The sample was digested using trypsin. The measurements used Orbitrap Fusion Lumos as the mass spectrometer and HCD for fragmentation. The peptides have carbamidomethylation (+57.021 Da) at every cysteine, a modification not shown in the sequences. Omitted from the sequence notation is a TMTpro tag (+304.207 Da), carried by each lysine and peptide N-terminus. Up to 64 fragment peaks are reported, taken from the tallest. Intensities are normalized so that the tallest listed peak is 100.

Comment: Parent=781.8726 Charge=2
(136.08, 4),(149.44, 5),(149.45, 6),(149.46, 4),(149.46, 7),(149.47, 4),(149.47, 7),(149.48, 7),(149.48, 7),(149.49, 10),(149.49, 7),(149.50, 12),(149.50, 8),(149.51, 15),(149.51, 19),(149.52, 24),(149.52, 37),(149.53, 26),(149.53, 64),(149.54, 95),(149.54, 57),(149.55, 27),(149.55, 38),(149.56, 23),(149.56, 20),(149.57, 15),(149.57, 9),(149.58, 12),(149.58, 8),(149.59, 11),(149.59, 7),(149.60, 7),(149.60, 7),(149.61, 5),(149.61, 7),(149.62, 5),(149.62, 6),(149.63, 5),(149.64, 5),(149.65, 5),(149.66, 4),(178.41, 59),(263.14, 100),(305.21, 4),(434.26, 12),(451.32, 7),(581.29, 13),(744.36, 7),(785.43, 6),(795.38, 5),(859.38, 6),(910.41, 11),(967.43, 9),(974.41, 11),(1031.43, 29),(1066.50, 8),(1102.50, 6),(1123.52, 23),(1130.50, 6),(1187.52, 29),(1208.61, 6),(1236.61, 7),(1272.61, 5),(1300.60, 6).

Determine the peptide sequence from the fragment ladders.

Precursor: m/z 781.8726; charge: 2+; neutral mass: 1561.731 Da.

b series, read from the N-terminus, starting from a proton (1.007):
b1 434.26: +433.25 = E with the terminal +304.21
b2 581.29: +147.03 = M(+15.99)
b3 744.36: +163.07 = Y
b4 859.38: +115.02 = D
b5 974.41: +115.03 = D
b6 1031.43: +57.02 = G
b7 1130.50: +99.07 = V
b8 1187.52: +57.02 = G
b9 1300.60: +113.08 = L/I
Interval from the last b ion to the full peptide (MH+ less H2O): 244.13 = a gap (could be F + P, or L/I + M, in either order)

Partial sequence: EM[Oxidation]YDDGVGL(244.13 Da). Any L could be I.

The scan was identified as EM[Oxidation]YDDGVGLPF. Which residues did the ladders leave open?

The gap of 244.13 is PF, calculated 244.121.
The whole peptide comes to 1561.730 Da, against 1561.731 measured.

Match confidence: 0.99
Fragment matches: 263.14 y2, 434.26 b1, 581.29 b2, 744.36 b3, 859.38 b4, 974.41 b5, 1031.43 b6, 1130.50 b7, 1187.52 b8, 1300.60 b9, 795.38 b4-CH4SO, 910.41 b5-CH4SO, 967.43 b6-CH4SO, 1066.50 b7-CH4SO, 1123.52 b8-CH4SO, 1236.61 b9-CH4SO, 1102.50 a7, 1272.61 a9, 136.08 immonium Y, 305.21 whole tag